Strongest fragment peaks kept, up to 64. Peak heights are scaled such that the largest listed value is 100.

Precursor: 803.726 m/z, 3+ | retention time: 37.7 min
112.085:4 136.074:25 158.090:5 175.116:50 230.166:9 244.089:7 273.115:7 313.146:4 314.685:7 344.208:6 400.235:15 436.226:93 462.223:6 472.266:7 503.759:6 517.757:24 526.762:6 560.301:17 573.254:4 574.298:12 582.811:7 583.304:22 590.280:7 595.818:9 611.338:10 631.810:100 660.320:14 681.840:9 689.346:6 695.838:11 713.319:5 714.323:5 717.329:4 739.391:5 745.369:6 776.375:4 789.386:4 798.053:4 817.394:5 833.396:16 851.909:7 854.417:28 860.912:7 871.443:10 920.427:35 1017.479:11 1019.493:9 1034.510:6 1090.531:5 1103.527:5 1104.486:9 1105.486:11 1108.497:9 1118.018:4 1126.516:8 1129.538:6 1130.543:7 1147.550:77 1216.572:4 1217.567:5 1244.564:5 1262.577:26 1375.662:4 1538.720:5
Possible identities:
1. (+229.16)-NQRQDYLN(+0.98)GAVSGSVQATDR (99%)
Mods: a TMT 6/10/11-plex tag on the N-terminus and deamidation on N8; Chemical formula: C96[13C]4H162N31[15N]O37; Monoisotopic mass: 2408.1883 Da; Share of listed intensity explained: 81%; Cleavages seen: 16 of 19; Taxon: Mus musculus; Measured neutral mass: 2408.156 Da; Stretches of unproven order: Q4-D5, A17-D19
Peak labels: {"y1 +R": 175.116, "y4 +ATD": 462.223, "y5 +Q": 590.280, "y6 +V": 689.346, "y7 +S": 776.375, "y8 +G": 833.396, "y9 +S": 920.427, "y10 +V": 1019.493, "y11 +A": 1090.531, "y12 +G": 1147.550, "y13 +N(+0.98)": 1262.577, "y14 +L": 1375.662, "y15 +Y": 1538.720, "b1 +(+229.16)-N": 344.208, "b2 +Q": 472.266, "b3++ +R": 314.685, "b5 +QD": 871.443, "b5++": 436.226, "b6 +Y": 1034.510, "b6++": 517.757, "b7++ +L": 574.298, "b8++ +N(+0.98)": 631.810, "b9++ +G": 660.320, "b10++ +A": 695.838, "b11++ +V": 745.369, "b13++ +SG": 817.394, "b14++ +S": 860.912, "b19++": 1118.018, "y1-NH3": 158.090, "y2-NH3": 273.115, "y5-NH3": 573.254, "y12-H2O": 1129.538, "y13-H2O": 1244.564, "b3-NH3": 611.338, "b4-NH3": 739.391, "b5-NH3": 854.417, "b6-NH3": 1017.479, "b14-H2O++": 851.909, "parent-NH3+++": 798.053, "int. QD": 244.089, "imm R-NH3": 112.085, "imm Y": 136.074, "intact tag": 230.166, "y12-H2O isotope": 1130.543}

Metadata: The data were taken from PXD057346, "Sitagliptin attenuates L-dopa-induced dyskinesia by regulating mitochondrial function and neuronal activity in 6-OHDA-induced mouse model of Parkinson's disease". The sample under study is from Mus musculus. Recorded for this sample: run type: fraction series; material: striatum; mixed conditions: vehicle + L-dopa and sitagliptin + L-dopa; fraction: fraction 01. The peptides result from digestion with trypsin. MS/MS on Orbitrap Exploris 240, fragmentation by HCD.